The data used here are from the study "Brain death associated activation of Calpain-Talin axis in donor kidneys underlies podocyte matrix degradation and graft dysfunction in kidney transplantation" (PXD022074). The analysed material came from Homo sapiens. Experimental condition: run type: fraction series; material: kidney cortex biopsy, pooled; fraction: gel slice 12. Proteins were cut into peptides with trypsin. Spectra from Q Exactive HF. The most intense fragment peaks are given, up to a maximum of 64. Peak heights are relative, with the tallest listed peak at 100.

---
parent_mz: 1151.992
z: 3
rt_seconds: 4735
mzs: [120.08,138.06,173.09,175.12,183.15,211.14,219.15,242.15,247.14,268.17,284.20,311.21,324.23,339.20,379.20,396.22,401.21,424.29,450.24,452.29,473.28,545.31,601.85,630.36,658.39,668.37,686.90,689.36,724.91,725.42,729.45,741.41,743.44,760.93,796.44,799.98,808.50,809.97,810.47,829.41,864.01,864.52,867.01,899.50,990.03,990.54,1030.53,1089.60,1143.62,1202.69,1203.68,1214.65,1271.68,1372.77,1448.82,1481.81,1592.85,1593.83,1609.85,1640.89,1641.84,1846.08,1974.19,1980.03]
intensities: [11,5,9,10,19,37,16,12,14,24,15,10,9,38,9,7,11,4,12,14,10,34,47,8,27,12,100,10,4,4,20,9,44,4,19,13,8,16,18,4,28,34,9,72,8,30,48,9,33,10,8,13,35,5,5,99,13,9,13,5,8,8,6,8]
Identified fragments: imm F = 120.08 | y1 = 175.12 | a2 = 219.15 | int. LGA = 242.15 | b2 = 247.14 | int. PLG = 268.17 | int. IIG = 284.20 | int. IQP = 339.20 | int. QPLG = 396.22 | int. LIQP = 452.29 | y4 = 473.28 | b6 = 668.37 | y6 = 689.36 | b13^2+ = 724.91 | b13^2+ 13C = 725.42 | y14^2+ = 741.41 | y15-18^2+ = 796.44 | b15^2+ = 809.97 | b15^2+ 13C = 810.47 | y8 = 899.50 | y9 = 1030.53 | y10 = 1143.62 | y23^2+ = 1202.69 | y11 = 1214.65 | y12 = 1271.68 | b13 = 1448.82 | y14 = 1481.81 | y15-17 = 1592.85 | y15 = 1609.85
Best candidate: VFPPNLERPTLAIIGLIQPLGAIMPISELQGR, 90%
Molecular formula: C159H265N41O42S; Monoisotopic mass: 3452.9582 Da; Backbone bonds with an ion: 15 of 31; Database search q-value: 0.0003; From protein: Flavin-containing monooxygenase 5 (FMO5, P49326); Organism: Homo sapiens